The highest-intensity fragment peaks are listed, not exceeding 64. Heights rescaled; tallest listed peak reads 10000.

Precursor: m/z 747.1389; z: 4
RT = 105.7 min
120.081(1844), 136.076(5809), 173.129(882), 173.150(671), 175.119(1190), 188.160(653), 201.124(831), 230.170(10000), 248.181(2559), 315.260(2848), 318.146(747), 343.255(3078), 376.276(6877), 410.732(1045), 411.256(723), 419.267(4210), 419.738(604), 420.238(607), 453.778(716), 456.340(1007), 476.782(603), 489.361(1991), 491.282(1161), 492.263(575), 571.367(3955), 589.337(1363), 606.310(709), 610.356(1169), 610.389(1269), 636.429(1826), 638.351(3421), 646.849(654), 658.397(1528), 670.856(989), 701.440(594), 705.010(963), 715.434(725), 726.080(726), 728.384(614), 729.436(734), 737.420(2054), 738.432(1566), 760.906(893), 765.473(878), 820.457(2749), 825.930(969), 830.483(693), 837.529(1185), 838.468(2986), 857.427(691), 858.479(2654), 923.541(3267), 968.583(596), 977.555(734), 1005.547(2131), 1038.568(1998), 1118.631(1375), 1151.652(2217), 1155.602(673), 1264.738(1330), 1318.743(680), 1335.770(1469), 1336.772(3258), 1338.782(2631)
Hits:
1. (+229.16)-GFGFVTYATVEEVDAAM(+15.99)N(+0.98)ARPHK(+229.16), 0.90
Modifications: a TMT 6/10/11-plex tag on the N-terminus, oxidation on M17, deamidation on N18 and a TMT 6/10/11-plex tag on K23; Theoretical neutral mass: 2984.5108 Da; Explained intensity: 42%; Backbone bonds with an ion: 10 of 22; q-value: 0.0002; Protein match: Heterogeneous nuclear ribonucleoprotein A1 (Hnrnpa1, P49312); Protein positions: 56-78; Organism: Mus musculus; Stretches of unproven order: G1-G3, Y7-V10, V13-M17, A19-R20, P21-H22
Assignments: y1 +K(+229.16) at 376.276, y3 +PH at 610.389, y5 +AR at 837.529, y5 2+ at 419.267, y6 2+ +N(+0.98) at 476.782, y11 2+ at 728.384, y13 2+ +EE at 857.427, b3 +(+229.16)-GFG at 491.282, b4 +F at 638.351, b5 +V at 737.420, b6 +T at 838.468, b6-H2O at 820.457, b9-H2O at 1155.602, a4 at 610.356, F immonium at 120.081, Y immonium at 136.076, intact tag at 230.170

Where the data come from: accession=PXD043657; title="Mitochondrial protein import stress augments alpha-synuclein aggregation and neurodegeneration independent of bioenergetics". The sample under study is from Mus musculus. Conditions of this sample: material: spinal cord, Triton X-100 insoluble fraction; extract: 0.5% Triton X-100 insoluble fraction. Proteolysis was carried out with trypsin. The spectra were recorded on Orbitrap Fusion Lumos.